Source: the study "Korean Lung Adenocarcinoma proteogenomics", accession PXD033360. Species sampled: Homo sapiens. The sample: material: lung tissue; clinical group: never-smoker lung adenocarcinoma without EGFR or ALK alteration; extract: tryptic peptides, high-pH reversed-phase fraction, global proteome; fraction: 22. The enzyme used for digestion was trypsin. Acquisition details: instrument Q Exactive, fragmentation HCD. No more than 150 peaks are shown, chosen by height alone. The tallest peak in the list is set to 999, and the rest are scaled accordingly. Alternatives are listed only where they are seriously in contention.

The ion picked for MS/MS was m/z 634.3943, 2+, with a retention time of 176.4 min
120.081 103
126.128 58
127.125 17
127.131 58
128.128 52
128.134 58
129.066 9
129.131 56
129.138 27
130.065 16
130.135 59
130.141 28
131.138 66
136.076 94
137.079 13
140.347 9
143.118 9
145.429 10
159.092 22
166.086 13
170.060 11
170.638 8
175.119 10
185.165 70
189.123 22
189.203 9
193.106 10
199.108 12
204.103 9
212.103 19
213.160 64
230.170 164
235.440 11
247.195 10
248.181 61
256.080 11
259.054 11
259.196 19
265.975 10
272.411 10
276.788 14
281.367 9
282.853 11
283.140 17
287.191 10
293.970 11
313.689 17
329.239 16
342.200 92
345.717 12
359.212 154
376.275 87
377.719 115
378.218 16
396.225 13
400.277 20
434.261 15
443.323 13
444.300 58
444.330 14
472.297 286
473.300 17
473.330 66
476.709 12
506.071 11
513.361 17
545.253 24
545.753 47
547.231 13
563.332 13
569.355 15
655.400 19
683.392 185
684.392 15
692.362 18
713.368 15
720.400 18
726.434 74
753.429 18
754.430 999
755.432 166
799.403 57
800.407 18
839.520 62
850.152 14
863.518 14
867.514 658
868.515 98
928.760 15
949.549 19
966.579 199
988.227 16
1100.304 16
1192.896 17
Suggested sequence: [TMT6plex]-EIPGGALVLVA - 0.99
Modified residues: a TMT 6/10/11-plex tag on the N-terminus; Chemical formula: C56[13C]4H103N12[15N]O16; Precursor error: -0.8 ppm; Intensity explained: 73%; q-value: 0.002; Protein match: Protein FAM3D (FAM3D, Q96BQ1); Position in protein: 135-145; Taxon: Homo sapiens; Order taken from the database: V10-A11
Fragment assignments: 126.128 -> reporter; 127.125 -> reporter; 127.131 -> reporter; 128.128 -> reporter; 128.134 -> reporter; 129.066 -> int GA; 129.131 -> reporter; 129.138 -> reporter; 130.135 -> reporter; 130.141 -> reporter; 131.138 -> reporter; 185.165 -> int LV-CO; 189.123 -> y2; 212.103 -> int PGG; 213.160 -> int LV; 230.170 -> whole tag; 283.140 -> int PGGA; 359.212 -> b1; 396.225 -> int PGGAL; 444.300 -> a2; 472.297 -> b2; 473.300 -> b2 13C; 569.355 -> b3; 655.400 -> a5; 683.392 -> b5; 684.392 -> b5 13C; 726.434 -> a6; 754.430 -> b6; 755.432 -> b6 13C; 839.520 -> a7; 867.514 -> b7; 868.515 -> b7 13C; 966.579 -> b8